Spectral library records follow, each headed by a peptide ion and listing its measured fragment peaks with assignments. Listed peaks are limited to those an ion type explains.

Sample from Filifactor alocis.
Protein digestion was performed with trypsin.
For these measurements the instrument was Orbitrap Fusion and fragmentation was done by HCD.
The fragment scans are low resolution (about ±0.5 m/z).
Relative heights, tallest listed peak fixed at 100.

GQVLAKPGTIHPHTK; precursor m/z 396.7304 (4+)
147.1 ... 30 (y1)
169.0 ... 71 (b2-NH3)
186.0 ... 93 (b2)
235.1 ... 81 (b5^2+)
241.7 ... 35 (y4^2+)
248.0 ... 25 (y2)
385.2 ... 24 (y3)
482.2 ... 100 (y4)
494.3 ... 66 (y9^2+)
558.5 ... 34 (y10^2+)
890.3 ... 27 (y8)
987.4 ... 48 (y9)
988.3 ... 30 (y9 13C)
ID confidence: firm

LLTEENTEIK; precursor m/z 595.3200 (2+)
147.1 ... 13 (y1)
199.1 ... 75 (a2)
227.2 ... 40 (b2)
260.1 ... 9 (y2)
490.2 ... 7 (y4)
604.4 ... 14 (y5)
605.4 ... 5 (y5 13C)
733.3 ... 22 (y6)
862.3 ... 26 (y7)
863.3 ... 12 (y7 13C)
963.4 ... 100 (y8)
964.3 ... 71 (y8 13C)
1076.5 ... 8 (y9)
ID confidence: firm

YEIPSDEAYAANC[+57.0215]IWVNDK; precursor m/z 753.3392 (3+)
262.0 ... 32 (y2)
265.1 ... 76 (a2)
293.2 ... 100 (b2)
376.2 ... 82 (y3)
388.2 ... 27 (b3-H2O or y6^2+)
475.3 ... 60 (y4)
476.3 ... 24 (y4 13C)
661.4 ... 55 (y5)
705.4 ... 46 (b6)
774.5 ... 27 (y6)
834.3 ... 22 (b7)
905.6 ... 29 (b8)
927.2 ... 20 (y16^2+)
1048.5 ... 30 (y8)
1068.4 ... 46 (b9)
1119.5 ... 32 (y9)
1139.3 ... 20 (b10)
ID confidence: firm